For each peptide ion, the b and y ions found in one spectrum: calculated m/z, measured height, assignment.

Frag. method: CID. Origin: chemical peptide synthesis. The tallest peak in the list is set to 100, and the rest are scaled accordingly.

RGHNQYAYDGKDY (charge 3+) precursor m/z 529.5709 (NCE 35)
182.081 21 y_1
233.119 10 b_4++
241.616 21 y_4++
297.108 93 y_2
351.189 21 b_3
378.680 100 b_6++
380.661 10 y_6++
414.199 66 b_7++
416.180 14 y_7++
425.203 17 y_3
465.232 24 b_4
482.225 34 y_4
495.731 17 b_8++
497.711 31 y_8++
553.244 21 b_9++
581.755 17 b_10++
593.290 34 b_5
597.251 34 y_5
618.762 3 y_10++
645.802 28 b_11++
703.316 34 b_12++
715.802 7 y_12++
756.354 10 b_6
760.315 59 y_6
827.391 10 b_7
831.352 52 y_7
994.415 21 y_8

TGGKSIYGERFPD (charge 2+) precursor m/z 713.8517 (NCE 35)
231.098 9 y_2
344.193 34 b_4
354.190 3 b_7++
378.166 9 y_3
431.225 12 b_5
442.201 2 y_7++
498.743 6 y_8++
525.272 11 b_10++
534.267 25 y_4
542.259 2 y_9++
544.309 27 b_6
598.807 45 b_11++
606.306 19 y_10++
634.817 33 y_11++
647.333 45 b_12++
663.310 14 y_5
707.372 8 b_7
720.331 27 y_6
764.394 3 b_8
883.394 100 y_7
893.436 11 b_9
996.479 36 y_8
1049.537 11 b_10
1083.510 78 y_9
1196.606 22 b_11

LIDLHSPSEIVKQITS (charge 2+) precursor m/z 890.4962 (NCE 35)
320.182 1 y_3
342.202 7 b_3
448.240 3 y_4
455.286 2 b_4
496.756 2 b_9++
551.311 4 y_10++
553.298 5 b_10++
576.335 21 y_5
592.345 21 b_5
594.827 8 y_11++
602.832 3 b_11++
663.357 6 y_12++
666.880 6 b_12++
675.404 14 y_6
679.377 34 b_6
719.899 26 y_13++
730.909 39 b_13++
776.430 3 b_7
777.412 12 y_14++
787.451 100 b_14++
788.488 25 y_7
837.975 62 b_15++
863.462 19 b_8
917.530 3 y_8
992.505 18 b_9
1004.562 8 y_9
1101.615 37 y_10
1105.589 35 b_10
1188.647 30 y_11
1204.657 85 b_11
1325.706 11 y_12
1332.752 24 b_12
1438.790 1 y_13
1460.811 1 b_13
1553.817 1 y_14

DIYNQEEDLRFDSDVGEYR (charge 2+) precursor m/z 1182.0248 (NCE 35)
338.182 8 y_2
467.225 1 y_3
506.225 1 b_4
524.246 4 y_4
623.315 81 y_5
634.283 3 b_5
678.831 21 y_11++
736.344 6 y_12++
738.342 3 y_6
763.326 2 b_6
800.866 6 y_13++
825.374 69 y_7
865.387 1 y_14++
892.368 3 b_7
920.405 2 b_15++
929.416 2 y_15++
940.401 6 y_8
986.438 3 y_16++
1007.395 5 b_8
1067.969 2 y_17++
1087.469 12 y_9
1120.479 2 b_9
1124.511 100 y_18++
1276.580 5 b_10
1356.654 38 y_11
1423.649 7 b_11
1471.681 3 y_12
1538.676 57 b_12
1625.708 6 b_13
1740.735 48 b_14
1839.803 2 b_15

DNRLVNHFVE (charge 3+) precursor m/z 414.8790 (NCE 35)
148.060 12 y_1
247.129 1 y_2
299.669 8 b_5++
323.153 1 y_5++
356.690 13 b_6++
372.687 2 y_6++
386.178 6 b_3
394.197 13 y_3
425.220 1 b_7++
498.754 14 b_8++
499.262 11 b_4
507.280 10 y_8++
531.256 2 y_4
548.288 100 b_9++
564.301 6 y_9++
598.331 1 b_5
645.299 12 y_5

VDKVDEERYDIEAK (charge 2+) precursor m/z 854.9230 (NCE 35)
343.198 2 b_3
347.193 2 y_3
442.266 5 b_4
460.277 15 y_4
557.293 8 b_5
575.304 2 y_5
576.780 1 y_9++
625.288 4 b_10++
681.830 3 b_11++
683.828 4 y_11++
686.336 4 b_6
738.367 8 y_6
746.352 14 b_12++
747.875 100 y_12++
781.870 16 b_13++
805.389 6 y_13++
815.378 4 b_7
894.468 7 y_7
971.479 3 b_8
1023.511 8 y_8
1134.543 6 b_9
1152.553 18 y_9
1249.570 39 b_10
1267.580 13 y_10
1362.654 10 b_11
1366.649 6 y_11
1491.696 29 b_12
1562.733 7 b_13

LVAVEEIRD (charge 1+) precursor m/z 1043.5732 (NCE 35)
383.265 1 b_4
403.230 24 y_3
512.308 4 b_5
532.273 13 y_4
641.350 8 b_6
661.315 2 y_5
754.435 4 b_7
760.384 4 y_6
831.421 7 y_7
910.536 100 b_8
930.489 18 y_8

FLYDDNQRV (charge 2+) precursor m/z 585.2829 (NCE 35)
261.160 31 b_2
274.187 5 y_2
402.246 5 y_3
424.223 9 b_3
455.207 41 y_7++
511.749 7 y_8++
516.289 10 y_4
526.743 24 b_8++
539.250 8 b_4
631.316 12 y_5
654.277 5 b_5
746.343 35 y_6
768.320 2 b_6
896.378 2 b_7
909.406 100 y_7
1022.490 2 y_8

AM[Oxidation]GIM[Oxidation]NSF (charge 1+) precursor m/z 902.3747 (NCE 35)
276.101 2 b_3
367.161 2 y_3
389.185 14 b_4
514.197 58 y_4
536.221 48 b_5
627.281 5 y_5
650.264 60 b_6
684.302 38 y_6
737.296 100 b_7
831.338 6 y_7

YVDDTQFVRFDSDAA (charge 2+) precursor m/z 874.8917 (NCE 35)
263.139 2 b_2
363.151 2 y_4
378.166 3 b_3
478.178 2 y_5
493.193 5 b_4
594.241 5 b_5
625.246 10 y_6
693.820 5 b_11++
722.299 10 b_6
737.336 8 b_12++
743.826 2 y_13++
781.348 100 y_7
793.360 1 y_14++
794.849 56 b_13++
830.368 79 b_14++
880.416 6 y_8
968.436 27 b_8
1027.484 24 y_9
1124.537 30 b_9
1155.543 10 y_10
1256.591 8 y_11
1271.605 11 b_10
1371.618 4 y_12
1386.632 15 b_11
1473.664 5 b_12
1486.645 13 y_13